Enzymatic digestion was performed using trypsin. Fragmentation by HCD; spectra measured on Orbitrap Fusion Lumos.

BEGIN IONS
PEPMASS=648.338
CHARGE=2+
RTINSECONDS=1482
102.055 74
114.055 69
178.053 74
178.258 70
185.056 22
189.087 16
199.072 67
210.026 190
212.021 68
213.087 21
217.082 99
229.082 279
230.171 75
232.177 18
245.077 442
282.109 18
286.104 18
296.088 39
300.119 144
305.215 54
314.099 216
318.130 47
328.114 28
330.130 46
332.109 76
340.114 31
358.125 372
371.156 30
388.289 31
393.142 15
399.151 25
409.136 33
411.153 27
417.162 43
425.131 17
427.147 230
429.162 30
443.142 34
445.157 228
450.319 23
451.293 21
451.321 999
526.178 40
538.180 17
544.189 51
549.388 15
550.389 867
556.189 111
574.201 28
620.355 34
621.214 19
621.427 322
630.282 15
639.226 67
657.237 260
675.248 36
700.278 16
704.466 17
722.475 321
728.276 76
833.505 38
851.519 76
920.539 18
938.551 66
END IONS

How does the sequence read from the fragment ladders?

Neutral precursor mass: 1294.661 Da, from m/z 648.338 at charge 2+.

y series, C-terminal residue first, counted from water plus a proton (19.018):
y1 451.321: +432.303 = K(+304.21)
y2 550.389: +99.068 = V
y3 621.427: +71.038 = A
y4 722.475: +101.048 = T
y5 851.519: +129.044 = E
y6 938.551: +87.032 = S
Gap from the last y ion to MH+: 357.12 = a gap, not read here

Start at 1.007 (a proton) and follow the b series from the N-terminus:
b1 114.055: +113.048 = A with the terminal +42.01
b2 229.082: +115.027 = D
b3 358.125: +129.043 = E
b4 445.157: +87.032 = S
b5 574.201: +129.044 = E
b6 675.248: +101.047 = T
What is left from the last b ion to MH+ less water: 602.41 = a gap, not read here

The match is the peptide (+42.01)-ADESETAVK(+304.21). Its calculated mass is 1294.658 Da.

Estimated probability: 99%
Marked peaks: 102.055 is immonium E, 114.055 is b1, 189.087 is internal ES-CO, 199.072 is internal ES-H2O, 217.082 is internal ES, 229.082 is b2, 245.077 is internal DE, 300.119 is internal SET-H2O, 305.215 is whole tag, 314.099 is internal DES-H2O, 318.130 is internal SET, 330.130 is a3, 332.109 is internal DES, 340.114 is b3-H2O, 358.125 is b3, 417.162 is a4, 427.147 is b4-H2O, 445.157 is b4, 451.321 is y1, 550.389 is y2, 556.189 is b5-H2O, 574.201 is b5, 621.427 is y3, 657.237 is b6-H2O, 675.248 is b6, 704.466 is y4-H2O, 722.475 is y4, 728.276 is b7-H2O, 833.505 is y5-H2O, 851.519 is y5, 920.539 is y6-H2O, 938.551 is y6